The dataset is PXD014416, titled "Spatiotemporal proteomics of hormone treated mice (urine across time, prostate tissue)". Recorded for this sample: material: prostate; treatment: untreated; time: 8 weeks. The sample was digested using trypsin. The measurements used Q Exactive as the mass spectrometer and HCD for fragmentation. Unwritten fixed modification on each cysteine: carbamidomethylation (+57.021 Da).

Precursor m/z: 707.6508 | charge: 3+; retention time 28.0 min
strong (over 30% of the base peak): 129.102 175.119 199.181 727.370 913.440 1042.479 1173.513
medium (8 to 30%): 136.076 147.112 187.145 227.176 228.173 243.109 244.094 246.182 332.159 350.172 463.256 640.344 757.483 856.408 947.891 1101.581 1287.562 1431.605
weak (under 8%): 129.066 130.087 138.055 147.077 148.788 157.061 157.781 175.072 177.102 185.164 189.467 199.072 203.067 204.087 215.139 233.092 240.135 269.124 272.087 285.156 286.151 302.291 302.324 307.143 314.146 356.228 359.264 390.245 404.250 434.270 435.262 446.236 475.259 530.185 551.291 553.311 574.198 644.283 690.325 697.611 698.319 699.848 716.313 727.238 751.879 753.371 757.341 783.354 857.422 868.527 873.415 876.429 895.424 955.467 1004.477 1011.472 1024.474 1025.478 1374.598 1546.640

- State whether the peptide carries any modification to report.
  Modifications to report: none.

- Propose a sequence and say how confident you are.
  IISSSSDGSNMEGESSYSKR
Reliability: confident
Lower-ranked matches: none

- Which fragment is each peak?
  199.181 = a2, 913.440 = y8, 1042.479 = y9, 175.119 = y1, 727.370 = y6, 1173.513 = y10, 1287.562 = y11, 227.176 = b2, 947.891 = y18^2, 856.408 = y7, 640.344 = y5, 1431.605 = y13, 136.076 = imm(Y), 1374.598 = y12, 175.072 = internal SS, 716.313 = y13^2, 157.061 = internal SS-18, 553.311 = y4, 390.245 = y3, 895.424 = y8-18, 1025.478 = y9-18 M+1, 1024.474 = y9-18, 147.077 = internal SS-28, 1546.640 = y14, 644.283 = y11^2, 203.067 = internal SD, 690.325 = b7

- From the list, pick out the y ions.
  y1, y3, y4, y5, y6, y7, y8, y9, y10, y11, y12, y13, y14 and y18.

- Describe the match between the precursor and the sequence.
  With a calculated m/z of 707.6515, the error comes to -1.0 ppm.

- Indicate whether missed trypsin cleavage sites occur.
  The enzyme failed to cut after K19, giving a count of 1.

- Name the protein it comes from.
  Seminal vesicle secretory protein 4 (Svs4, P18419), residues 83 to 102.